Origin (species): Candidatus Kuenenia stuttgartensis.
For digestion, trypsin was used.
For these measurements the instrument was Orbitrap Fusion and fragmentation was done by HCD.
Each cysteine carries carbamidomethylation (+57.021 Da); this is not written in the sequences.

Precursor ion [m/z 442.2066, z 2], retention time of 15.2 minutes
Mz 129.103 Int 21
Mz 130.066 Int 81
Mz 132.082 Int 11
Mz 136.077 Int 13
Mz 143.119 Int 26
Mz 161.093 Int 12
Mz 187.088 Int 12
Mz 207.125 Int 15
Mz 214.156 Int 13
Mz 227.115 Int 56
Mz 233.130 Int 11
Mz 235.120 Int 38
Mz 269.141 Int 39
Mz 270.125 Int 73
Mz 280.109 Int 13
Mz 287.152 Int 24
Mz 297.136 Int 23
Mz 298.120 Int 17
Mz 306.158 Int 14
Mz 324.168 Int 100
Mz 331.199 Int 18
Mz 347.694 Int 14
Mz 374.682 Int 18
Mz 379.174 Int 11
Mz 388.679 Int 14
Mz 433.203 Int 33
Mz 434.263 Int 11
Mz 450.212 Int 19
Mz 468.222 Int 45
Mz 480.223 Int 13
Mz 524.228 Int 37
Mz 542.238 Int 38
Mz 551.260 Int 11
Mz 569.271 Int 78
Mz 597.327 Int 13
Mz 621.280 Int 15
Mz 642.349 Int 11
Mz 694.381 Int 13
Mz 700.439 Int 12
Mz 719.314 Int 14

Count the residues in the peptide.
The peptide has 8 residues.

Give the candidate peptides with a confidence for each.
QWTGSPHA (prob. 98%)

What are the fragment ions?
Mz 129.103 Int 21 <?>
Mz 130.066 Int 81 <?>
Mz 132.082 Int 11 <?>
Mz 136.077 Int 13 <?>
Mz 143.119 Int 26 <?>
Mz 161.093 Int 12 <?>
Mz 187.088 Int 12 <?>
Mz 207.125 Int 15 <int(PH-28)>
Mz 214.156 Int 13 <?>
Mz 227.115 Int 56 <y2>
Mz 233.130 Int 11 <?>
Mz 235.120 Int 38 <int(PH)>
Mz 269.141 Int 39 <?>
Mz 270.125 Int 73 <?>
Mz 280.109 Int 13 <?>
Mz 287.152 Int 24 <a2>
Mz 297.136 Int 23 <b2-18>
Mz 298.120 Int 17 <b2-17>
Mz 306.158 Int 14 <y3-18>
Mz 324.168 Int 100 <y3>
Mz 331.199 Int 18 <?>
Mz 347.694 Int 14 <?>
Mz 374.682 Int 18 <?>
Mz 379.174 Int 11 <int(GSPH)>
Mz 388.679 Int 14 <b7-18^2>
Mz 433.203 Int 33 <prec-18^2>
Mz 434.263 Int 11 <?>
Mz 450.212 Int 19 <y5-18>
Mz 468.222 Int 45 <y5>
Mz 480.223 Int 13 <?>
Mz 524.228 Int 37 <?>
Mz 542.238 Int 38 <b5-18>
Mz 551.260 Int 11 <y6-18>
Mz 569.271 Int 78 <y6>
Mz 597.327 Int 13 <?>
Mz 621.280 Int 15 <?>
Mz 642.349 Int 11 <?>
Mz 694.381 Int 13 <?>
Mz 700.439 Int 12 <?>
Mz 719.314 Int 14 <?>

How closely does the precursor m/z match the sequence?
Since the calculated m/z is 442.2065, the error works out to +0.3 ppm.

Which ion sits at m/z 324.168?
The identity of the m/z 324.168 peak is y3: the last 3 residues (PHA), charge 1+.

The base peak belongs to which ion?
The peak at m/z 324.168 is y3: the last 3 residues (PHA), charge 1+.